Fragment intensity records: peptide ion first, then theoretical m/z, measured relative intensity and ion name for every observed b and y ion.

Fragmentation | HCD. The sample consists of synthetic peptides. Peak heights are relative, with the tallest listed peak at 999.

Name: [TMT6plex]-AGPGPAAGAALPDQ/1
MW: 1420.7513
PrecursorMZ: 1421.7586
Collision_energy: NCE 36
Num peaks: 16
147.076 40 y1
262.103 60 y2
301.207 430 b1
358.229 579 b2
359.156 260 y3
455.282 90 b3
472.240 40 y4
512.303 579 b4
609.356 60 b5
680.393 649 b6
751.430 450 b7
808.451 529 b8
879.489 999 b9
950.526 999 b10
1063.610 250 b11
1275.689 60 b13

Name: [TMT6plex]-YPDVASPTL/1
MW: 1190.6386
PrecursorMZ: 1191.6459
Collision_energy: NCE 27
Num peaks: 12
330.202 90 y3
393.234 480 b1
417.234 60 y4
488.271 10 y5
490.286 20 b2
605.313 639 b3
704.382 400 b4
775.419 579 b5
799.420 490 y8
862.451 999 b6
959.504 20 b7
1060.551 120 b8

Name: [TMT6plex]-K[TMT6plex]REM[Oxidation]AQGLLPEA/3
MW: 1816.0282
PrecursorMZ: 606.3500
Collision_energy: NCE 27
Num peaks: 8
219.098 30 y2
316.150 849 y3
429.234 30 y4
609.855 10 b6++
638.366 30 b7++
694.908 360 b8++
751.450 999 b9++
864.498 20 b11++

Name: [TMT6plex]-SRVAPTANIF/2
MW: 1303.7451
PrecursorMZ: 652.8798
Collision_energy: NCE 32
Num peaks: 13
166.086 30 y1
279.170 30 y2
421.258 40 b6++
456.777 90 b7++
473.303 10 b2
513.798 999 b8++
570.340 260 b9++
643.409 40 b4
662.351 10 y6
841.509 30 b6
912.546 90 b7
1026.589 400 b8
1139.673 10 b9

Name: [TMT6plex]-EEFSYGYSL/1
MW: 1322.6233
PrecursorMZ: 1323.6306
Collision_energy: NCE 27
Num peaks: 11
219.134 10 y2
359.213 220 b1
488.255 509 b2
602.282 20 y5
635.324 589 b3
722.356 739 b4
885.419 789 b5
942.441 719 b6
965.425 20 y8
1105.504 999 b7
1192.536 480 b8